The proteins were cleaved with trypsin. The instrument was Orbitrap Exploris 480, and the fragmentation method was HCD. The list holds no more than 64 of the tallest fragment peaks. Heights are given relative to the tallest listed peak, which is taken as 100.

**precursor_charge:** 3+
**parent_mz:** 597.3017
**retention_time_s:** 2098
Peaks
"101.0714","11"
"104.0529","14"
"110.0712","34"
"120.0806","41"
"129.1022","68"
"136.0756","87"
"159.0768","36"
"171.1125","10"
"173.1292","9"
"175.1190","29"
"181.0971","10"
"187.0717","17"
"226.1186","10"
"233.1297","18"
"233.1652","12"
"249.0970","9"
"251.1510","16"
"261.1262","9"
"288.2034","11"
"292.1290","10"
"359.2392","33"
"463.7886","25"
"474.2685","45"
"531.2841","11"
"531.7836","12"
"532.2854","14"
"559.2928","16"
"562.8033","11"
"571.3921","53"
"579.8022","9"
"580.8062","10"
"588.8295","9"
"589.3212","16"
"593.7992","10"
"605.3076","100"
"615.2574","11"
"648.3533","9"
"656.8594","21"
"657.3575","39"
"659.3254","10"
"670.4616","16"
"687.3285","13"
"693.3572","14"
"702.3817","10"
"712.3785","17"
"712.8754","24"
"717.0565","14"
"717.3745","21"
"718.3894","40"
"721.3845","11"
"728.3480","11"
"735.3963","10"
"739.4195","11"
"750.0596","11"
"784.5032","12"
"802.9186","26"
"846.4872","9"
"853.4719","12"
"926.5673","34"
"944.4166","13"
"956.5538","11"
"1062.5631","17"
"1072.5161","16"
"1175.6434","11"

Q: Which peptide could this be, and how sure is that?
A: DAYQHLTDKIMDAIR
Match confidence: high, 99%
Not ruled out: none

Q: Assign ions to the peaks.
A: y(5) (605.3076); immonium Y (136.0756); y(4) (474.2685); y(6) (718.3894); a(2) (159.0768); immonium H (110.0712); y(3) (359.2392); y(1) (175.1190); y(12)-NH3^2+ M+1 (712.8754); y(11)^2+ (656.8594); y(9) (1062.5631); y(12)-NH3^2+ (712.3785); b(2) (187.0717); internal-HL (251.1510); b(9) (1072.5161); y(9)^2+ M+1 (532.2854); immonium M (104.0529); b(8) (944.4166); y(9)^2+ (531.7836); b(5) (615.2574); immonium Q (101.0714); y(2) (288.2034); y(10) (1175.6434); b(6) (728.3480); internal-YQ (292.1290); y(10)-NH3^2+ (579.8022); y(11)-NH3^2+ (648.3533); y(7) (846.4872)